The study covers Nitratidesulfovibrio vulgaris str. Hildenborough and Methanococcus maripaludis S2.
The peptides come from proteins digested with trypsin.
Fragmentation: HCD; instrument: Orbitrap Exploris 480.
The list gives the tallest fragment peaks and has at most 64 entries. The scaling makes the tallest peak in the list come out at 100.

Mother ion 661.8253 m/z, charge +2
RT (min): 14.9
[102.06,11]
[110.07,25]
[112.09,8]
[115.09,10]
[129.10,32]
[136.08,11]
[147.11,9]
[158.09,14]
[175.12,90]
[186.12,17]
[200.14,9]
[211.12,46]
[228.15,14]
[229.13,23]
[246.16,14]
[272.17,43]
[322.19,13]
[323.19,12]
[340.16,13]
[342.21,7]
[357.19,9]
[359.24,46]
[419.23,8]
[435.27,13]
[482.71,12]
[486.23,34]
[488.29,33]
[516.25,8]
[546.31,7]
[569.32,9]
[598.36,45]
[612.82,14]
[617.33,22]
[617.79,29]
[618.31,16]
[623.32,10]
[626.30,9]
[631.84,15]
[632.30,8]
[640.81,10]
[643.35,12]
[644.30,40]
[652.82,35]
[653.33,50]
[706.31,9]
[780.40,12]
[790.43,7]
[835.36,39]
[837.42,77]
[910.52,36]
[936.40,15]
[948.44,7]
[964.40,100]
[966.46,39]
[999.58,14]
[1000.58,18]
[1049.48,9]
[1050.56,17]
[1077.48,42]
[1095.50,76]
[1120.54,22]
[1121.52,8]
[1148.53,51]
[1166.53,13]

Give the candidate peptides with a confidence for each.
AREEGYEEIAR
Certainty: very strong
Competing matches: -

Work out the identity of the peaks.
964.40 b8 | 175.12 y1 | 837.42 y7 | 1095.50 y9 | 1148.53 b10 | 359.24 y3 | 211.12 b2-NH3 | 1077.48 b9 | 966.46 y8 | 835.36 b7 | 652.82 precursor-H2O++ | 486.23 b4 | 488.29 y4 | 617.79 y10-NH3++ | 229.13 y2-NH3 | 617.33 y5 | 1120.54 a10 | 228.15 b2 | 158.09 y1-NH3 | 246.16 y2 | 340.16 b3-NH3 | 780.40 y6 | 482.71 b8++ | 136.08 immonium Y | 102.06 immonium E | 357.19 b3 | 706.31 b6 | 626.30 y10++ | 112.09 immonium R-NH3 | 948.44 y8-H2O | 342.21 y3-NH3